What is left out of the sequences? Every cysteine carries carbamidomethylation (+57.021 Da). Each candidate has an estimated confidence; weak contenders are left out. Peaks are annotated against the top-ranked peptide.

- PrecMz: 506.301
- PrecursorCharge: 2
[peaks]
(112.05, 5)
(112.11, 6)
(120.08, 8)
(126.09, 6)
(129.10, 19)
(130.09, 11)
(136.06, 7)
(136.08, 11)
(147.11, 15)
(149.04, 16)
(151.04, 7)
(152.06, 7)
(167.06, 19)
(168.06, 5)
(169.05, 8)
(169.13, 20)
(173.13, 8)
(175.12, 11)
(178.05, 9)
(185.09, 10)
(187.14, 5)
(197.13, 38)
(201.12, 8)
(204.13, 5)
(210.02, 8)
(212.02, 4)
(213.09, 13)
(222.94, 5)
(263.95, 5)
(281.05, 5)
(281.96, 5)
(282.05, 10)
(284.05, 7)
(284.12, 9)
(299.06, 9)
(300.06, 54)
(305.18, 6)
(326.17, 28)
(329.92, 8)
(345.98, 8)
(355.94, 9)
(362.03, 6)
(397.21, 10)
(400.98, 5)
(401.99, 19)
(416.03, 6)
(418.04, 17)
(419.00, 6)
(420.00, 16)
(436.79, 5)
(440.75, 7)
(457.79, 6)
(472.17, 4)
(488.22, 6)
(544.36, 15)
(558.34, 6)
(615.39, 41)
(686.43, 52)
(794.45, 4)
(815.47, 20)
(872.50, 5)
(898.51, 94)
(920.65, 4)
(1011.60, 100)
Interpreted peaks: 147.11 is y1 | 544.36 is y5 | 615.39 is y6 | 686.43 is y7 | 815.47 is y8 | 872.50 is y9 | 197.13 is b2 | 326.17 is b3 | 397.21 is b4 | 794.45 is b8 | 129.10 is y1-H2O | 130.09 is y1-NH3 | 201.12 is y2-NH3 | 112.11 is a1 | 169.13 is a2 | 1011.60 is parent
Matches:
1. (+26.02)-LGEAAVRAAK | 70%
2. anything else | 30%

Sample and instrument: The sample analysed here came from Homo sapiens. The sample: strain: HEK293T; material: cell lysate pulldown; extract: neutravidin affinity pulldown. Protease used: trypsin. Mass spectrometer used: Orbitrap Exploris 480. Fragment peaks have been charge-reduced to 1+ wherever their charge could be determined.